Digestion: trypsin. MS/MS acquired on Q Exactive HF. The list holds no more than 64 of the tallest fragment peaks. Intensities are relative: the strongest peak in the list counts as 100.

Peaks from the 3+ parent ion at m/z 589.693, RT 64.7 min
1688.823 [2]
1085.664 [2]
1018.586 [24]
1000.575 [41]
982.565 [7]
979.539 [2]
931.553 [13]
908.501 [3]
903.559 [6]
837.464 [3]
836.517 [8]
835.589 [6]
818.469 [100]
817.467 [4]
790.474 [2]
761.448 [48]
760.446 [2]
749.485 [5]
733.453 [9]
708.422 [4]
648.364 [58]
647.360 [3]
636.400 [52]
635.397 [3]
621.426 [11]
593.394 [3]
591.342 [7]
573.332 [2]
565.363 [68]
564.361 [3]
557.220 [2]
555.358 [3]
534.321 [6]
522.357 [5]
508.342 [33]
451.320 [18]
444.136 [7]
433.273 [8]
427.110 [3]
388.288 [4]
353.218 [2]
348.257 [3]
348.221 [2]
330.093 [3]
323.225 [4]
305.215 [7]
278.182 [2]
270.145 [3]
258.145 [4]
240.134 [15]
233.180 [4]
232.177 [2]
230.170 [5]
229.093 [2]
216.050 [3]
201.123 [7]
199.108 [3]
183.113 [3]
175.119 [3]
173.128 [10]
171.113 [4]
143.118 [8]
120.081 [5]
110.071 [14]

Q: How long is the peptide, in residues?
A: Residues: 13.

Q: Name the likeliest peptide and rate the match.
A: (tmtpro)-QTGGLGISIAGGK(tmtpro)
Assignment confidence: 0.99

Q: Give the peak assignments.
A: {"int. GL-CO": 143.118, "int. GL": 171.113, "int. IS-CO": 173.128, "int. IS-H2O": 183.113, "int. IS": 201.123, "int. GIS-H2O": 240.134, "int. GIS": 258.145, "whole tag": 305.215, "b1": 433.273, "y1": 451.320, "y2": 508.342, "b2": 534.321, "y3": 565.363, "b3-H2O": 573.332, "b3": 591.342, "y4": 636.400, "b4": 648.364, "a5": 733.453, "y5": 749.485, "b5": 761.448, "a6": 790.474, "b6": 818.469, "y6": 836.517, "a7": 903.559, "b7": 931.553, "b8-H2O": 1000.575, "b8": 1018.586}

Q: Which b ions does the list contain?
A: b1, b2, b3, b4, b5, b6, b7 and b8.

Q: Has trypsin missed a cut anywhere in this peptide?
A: No, none.

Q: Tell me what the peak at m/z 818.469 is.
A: m/z 818.469 is b6: the first 6 residues (QTGGLG), charge 1+.